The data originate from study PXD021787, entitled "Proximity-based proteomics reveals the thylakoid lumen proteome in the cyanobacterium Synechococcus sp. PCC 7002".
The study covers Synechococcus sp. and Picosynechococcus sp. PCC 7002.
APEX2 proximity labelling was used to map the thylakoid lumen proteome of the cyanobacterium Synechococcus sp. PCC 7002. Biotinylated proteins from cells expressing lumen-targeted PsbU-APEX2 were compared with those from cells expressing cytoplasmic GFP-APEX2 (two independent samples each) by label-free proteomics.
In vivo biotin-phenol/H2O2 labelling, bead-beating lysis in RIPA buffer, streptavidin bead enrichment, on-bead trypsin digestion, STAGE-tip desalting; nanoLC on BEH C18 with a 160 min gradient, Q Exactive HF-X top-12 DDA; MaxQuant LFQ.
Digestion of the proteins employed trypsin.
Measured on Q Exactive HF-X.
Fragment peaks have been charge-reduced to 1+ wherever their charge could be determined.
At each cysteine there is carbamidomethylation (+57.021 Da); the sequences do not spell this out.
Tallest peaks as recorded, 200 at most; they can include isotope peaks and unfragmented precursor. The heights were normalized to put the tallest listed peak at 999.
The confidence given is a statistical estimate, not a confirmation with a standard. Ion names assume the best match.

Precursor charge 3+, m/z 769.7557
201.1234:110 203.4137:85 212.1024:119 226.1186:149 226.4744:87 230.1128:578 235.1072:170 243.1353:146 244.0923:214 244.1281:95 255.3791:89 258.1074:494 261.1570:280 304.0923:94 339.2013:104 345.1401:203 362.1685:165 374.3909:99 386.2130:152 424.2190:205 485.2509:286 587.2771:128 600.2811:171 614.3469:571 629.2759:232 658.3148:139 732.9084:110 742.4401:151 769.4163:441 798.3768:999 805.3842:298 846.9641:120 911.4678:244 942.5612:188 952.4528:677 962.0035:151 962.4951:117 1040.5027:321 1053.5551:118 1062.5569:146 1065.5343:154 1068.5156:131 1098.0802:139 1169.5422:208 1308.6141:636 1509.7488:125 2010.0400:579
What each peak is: 614.3469: y5, 732.9084: y13^2, 742.4401: y6, 846.9641: y15^2, 942.5612: y8, 962.0035: y17^2, 1053.5551: y19-17^2, 2010.0400: y18
Best match: LALSTELDHGSLQSLKPQLEK (fairly high, 90%)
Modified residues: none; Molecular formula: C101H171N27O34; Share of listed intensity explained: 18%; Bonds covered: 7 of 20; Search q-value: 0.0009; From protein: Cytochrome c biogenesis protein CcsB (ccsB, O68616); Neutral mass: 2306.245 Da; Order taken from the database: L1-L3, T5-E6, L7-D8, H9-Q13, S14-L15, P17-K21